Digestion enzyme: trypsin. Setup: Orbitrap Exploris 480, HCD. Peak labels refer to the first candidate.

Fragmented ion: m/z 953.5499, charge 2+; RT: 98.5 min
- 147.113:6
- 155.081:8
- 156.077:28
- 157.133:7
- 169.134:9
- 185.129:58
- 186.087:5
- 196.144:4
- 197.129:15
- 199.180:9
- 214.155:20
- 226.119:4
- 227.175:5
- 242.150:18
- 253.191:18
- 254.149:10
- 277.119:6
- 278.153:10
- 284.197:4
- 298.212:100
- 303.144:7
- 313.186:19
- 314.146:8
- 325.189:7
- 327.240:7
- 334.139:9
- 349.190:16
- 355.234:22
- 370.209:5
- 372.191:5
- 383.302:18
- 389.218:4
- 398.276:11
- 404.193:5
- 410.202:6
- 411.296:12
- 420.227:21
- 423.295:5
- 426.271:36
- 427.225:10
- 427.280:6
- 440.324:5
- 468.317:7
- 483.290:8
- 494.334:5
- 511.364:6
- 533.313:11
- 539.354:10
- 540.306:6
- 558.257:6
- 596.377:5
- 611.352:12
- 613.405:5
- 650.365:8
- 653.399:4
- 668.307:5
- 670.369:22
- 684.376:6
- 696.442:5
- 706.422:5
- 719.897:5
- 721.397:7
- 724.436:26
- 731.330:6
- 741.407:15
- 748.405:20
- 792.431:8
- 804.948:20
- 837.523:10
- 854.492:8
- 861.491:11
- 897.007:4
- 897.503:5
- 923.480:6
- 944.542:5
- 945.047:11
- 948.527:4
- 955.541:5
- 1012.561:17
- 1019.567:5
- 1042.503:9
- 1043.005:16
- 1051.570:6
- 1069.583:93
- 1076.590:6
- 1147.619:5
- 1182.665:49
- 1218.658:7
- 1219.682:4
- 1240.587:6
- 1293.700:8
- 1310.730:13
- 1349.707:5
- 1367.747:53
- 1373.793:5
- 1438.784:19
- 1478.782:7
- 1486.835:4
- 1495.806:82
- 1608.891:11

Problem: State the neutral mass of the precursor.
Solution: 1905.085 Da, i.e. (m/z − 1.00728) × 2.

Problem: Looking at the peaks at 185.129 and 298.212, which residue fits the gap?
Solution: The match is leucine or isoleucine (L/I): gap 113.083, residue mass 113.084.

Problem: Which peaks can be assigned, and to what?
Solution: b3 298.21; y11 1069.58; y16 1495.81; b2 185.13; y14 1367.75; y12 1182.67; b8 724.44; int. ALIG 355.23; y6 670.37; y4 420.23; y16++ 748.41; y17++ 804.95; int. QI-CO 214.16; y15 1438.78; a4 383.30; int. QI 242.15; y10 1012.56; y3 349.19; y7 741.41; y13 1310.73; b4 411.30; y5 533.31; y17 1608.89; y18++ 861.49; b9 837.52; y2 278.15; b6 539.35; int. LI-CO 199.18; y13-NH3 1293.70; y8 854.49; int. GAGQ 314.15; b5 468.32; y16-NH3 1478.78; a2 157.13; y11-H2O 1051.57; y14++ 684.38; a6 511.36; y1 147.11; y19++ isotope 897.50; int. GQ 186.09; int. LI 227.18; y9 955.54; b15 1373.79; y15++ 719.90; b8-H2O 706.42; a5 440.32; a8 696.44; prec-H2O++ 944.54; int. AGQI 370.21; b7 596.38; y19++ 897.01; int. LIG 284.20

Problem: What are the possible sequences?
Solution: IALIGAGQIGGTLAHLAAMK (0.99)

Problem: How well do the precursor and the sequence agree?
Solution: The computed m/z is 953.5508; the error is therefore -0.9 ppm.

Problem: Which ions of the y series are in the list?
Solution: y1, y2, y3, y4, y5, y6, y7, y8, y9, y10, y11, y12, y13, y14, y15, y16, y17, y18 and y19.

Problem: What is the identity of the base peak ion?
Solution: The peak at m/z 298.212 belongs to b3, i.e. the first 3 residues (IAL), charge 1+.

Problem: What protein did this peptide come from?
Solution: Malate dehydrogenase (mdh, A1AZH9), residues 6 to 25.